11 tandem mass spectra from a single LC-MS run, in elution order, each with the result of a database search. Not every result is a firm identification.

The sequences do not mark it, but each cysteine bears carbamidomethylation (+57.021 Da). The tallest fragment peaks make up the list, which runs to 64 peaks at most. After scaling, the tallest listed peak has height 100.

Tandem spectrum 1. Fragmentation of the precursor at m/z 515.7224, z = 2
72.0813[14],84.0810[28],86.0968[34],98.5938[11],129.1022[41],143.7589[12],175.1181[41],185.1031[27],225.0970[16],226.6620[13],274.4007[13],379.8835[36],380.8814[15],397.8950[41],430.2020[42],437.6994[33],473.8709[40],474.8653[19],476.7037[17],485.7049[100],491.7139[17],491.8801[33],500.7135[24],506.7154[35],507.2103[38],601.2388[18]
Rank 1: unknown

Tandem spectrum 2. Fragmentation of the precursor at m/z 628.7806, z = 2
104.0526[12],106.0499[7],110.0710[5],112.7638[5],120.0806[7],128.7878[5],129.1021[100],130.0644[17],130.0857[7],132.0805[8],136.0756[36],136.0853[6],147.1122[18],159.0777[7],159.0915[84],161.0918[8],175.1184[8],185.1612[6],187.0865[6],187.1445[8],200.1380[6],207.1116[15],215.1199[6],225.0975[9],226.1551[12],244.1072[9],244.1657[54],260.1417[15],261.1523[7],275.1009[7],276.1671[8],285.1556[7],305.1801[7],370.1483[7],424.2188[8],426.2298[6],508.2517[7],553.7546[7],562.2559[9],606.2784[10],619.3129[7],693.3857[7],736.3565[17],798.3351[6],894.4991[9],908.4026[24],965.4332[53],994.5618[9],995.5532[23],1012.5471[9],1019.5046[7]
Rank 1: no confident match

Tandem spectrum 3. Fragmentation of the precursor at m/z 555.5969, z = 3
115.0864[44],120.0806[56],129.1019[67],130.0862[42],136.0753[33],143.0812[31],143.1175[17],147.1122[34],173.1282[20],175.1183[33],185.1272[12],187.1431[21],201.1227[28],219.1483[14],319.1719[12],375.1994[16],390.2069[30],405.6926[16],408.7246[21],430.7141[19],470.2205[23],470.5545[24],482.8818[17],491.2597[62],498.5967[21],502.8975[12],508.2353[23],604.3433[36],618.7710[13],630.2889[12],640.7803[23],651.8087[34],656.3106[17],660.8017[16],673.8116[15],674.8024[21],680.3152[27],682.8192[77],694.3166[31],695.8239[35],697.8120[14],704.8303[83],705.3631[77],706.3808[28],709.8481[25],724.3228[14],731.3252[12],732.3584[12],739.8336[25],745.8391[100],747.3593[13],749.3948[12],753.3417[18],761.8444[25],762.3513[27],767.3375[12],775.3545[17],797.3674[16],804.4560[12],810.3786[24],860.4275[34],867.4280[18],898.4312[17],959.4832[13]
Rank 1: no confident match
Several fragments fit a peptide of similar m/z: FGLKGNDQVTLTASGR (3+), giving y1 175.12, y3 319.17, y4 390.21, y5 491.26, y6 604.34, y8 804.46, b8 860.43

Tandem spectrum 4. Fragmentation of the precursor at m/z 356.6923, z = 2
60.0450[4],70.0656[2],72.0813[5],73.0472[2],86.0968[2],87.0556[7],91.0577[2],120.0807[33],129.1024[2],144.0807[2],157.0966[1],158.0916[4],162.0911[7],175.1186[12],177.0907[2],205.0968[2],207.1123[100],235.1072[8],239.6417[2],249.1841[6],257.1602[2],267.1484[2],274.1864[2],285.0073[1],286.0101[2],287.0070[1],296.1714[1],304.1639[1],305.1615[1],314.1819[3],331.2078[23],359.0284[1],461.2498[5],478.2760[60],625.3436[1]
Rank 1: no reliable match

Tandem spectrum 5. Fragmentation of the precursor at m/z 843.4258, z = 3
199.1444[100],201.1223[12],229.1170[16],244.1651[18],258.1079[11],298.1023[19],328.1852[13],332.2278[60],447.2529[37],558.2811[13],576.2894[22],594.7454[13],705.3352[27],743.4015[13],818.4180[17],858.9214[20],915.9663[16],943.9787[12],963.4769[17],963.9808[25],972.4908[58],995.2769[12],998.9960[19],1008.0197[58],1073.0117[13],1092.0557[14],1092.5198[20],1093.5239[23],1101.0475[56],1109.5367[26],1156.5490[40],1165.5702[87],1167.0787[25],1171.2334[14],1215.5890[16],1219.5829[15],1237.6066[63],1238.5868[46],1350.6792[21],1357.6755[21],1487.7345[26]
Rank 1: not identified

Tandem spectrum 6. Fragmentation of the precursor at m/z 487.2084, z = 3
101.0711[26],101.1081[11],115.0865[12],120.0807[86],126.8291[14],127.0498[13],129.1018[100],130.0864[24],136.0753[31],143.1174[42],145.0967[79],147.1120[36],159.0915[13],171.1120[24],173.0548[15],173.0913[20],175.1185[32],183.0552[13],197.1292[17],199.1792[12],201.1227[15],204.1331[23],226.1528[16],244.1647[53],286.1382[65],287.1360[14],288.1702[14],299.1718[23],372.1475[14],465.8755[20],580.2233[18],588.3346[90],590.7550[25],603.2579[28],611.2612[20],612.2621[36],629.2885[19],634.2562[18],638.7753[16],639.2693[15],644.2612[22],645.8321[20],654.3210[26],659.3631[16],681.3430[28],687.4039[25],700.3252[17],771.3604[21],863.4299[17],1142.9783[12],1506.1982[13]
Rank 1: unassigned

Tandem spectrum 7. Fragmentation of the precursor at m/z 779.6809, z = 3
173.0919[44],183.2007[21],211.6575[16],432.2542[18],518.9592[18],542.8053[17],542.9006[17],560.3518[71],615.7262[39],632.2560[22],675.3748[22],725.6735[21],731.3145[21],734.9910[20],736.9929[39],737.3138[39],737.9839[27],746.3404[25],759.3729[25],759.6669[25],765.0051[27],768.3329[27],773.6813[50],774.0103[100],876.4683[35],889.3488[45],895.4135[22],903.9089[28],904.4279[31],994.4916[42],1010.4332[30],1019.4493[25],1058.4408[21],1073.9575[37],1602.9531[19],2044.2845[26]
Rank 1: not identified

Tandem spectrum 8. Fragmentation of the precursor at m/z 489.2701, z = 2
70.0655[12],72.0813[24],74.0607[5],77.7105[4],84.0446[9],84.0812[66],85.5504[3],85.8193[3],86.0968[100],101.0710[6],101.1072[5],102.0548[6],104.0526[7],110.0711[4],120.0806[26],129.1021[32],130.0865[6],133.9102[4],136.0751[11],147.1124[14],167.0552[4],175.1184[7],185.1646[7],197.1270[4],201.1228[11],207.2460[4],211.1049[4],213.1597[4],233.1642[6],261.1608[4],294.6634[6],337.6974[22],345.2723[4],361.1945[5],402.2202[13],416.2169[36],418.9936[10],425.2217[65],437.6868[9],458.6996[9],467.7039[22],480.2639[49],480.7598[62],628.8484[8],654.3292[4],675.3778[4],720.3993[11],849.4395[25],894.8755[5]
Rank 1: no confident match

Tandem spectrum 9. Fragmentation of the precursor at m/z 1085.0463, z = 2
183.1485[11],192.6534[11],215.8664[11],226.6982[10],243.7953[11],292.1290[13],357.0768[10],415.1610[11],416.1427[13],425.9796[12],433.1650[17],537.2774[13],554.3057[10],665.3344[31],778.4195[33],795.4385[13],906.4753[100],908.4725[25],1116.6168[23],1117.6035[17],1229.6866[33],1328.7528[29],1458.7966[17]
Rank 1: no reliable match

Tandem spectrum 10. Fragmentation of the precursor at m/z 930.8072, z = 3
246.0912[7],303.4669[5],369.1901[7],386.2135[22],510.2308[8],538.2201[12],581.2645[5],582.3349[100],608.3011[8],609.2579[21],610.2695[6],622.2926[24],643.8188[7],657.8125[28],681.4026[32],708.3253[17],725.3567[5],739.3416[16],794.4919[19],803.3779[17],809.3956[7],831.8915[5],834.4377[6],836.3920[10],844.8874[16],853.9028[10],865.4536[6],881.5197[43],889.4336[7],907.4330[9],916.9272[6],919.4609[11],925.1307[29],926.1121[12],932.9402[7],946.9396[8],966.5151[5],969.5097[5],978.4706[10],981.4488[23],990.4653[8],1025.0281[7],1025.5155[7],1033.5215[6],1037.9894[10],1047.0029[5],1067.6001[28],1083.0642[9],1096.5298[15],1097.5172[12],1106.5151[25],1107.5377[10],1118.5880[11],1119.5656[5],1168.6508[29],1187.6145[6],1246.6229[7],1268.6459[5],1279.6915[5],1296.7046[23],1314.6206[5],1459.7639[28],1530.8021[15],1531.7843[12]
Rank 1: no reliable match

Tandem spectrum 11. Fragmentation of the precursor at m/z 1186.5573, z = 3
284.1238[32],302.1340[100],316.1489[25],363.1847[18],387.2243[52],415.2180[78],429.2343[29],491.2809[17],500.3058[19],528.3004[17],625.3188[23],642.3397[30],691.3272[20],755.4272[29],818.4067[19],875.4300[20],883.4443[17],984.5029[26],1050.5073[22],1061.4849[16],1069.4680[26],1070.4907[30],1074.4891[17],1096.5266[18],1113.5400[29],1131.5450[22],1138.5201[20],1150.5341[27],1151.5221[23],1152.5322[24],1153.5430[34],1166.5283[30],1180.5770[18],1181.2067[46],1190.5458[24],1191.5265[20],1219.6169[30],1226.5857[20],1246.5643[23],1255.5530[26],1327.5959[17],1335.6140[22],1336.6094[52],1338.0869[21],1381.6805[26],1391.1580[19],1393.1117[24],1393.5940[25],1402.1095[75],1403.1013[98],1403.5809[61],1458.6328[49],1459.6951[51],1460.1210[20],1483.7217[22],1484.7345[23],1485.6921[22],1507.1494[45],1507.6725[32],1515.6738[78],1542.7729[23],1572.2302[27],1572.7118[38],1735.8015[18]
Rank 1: no peptide assigned

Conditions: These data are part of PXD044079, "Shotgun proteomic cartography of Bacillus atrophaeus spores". Sample species: Bacillus atrophaeus ATCC 9372. enzyme=trypsin. What were the spectra measured on? Q Exactive HF.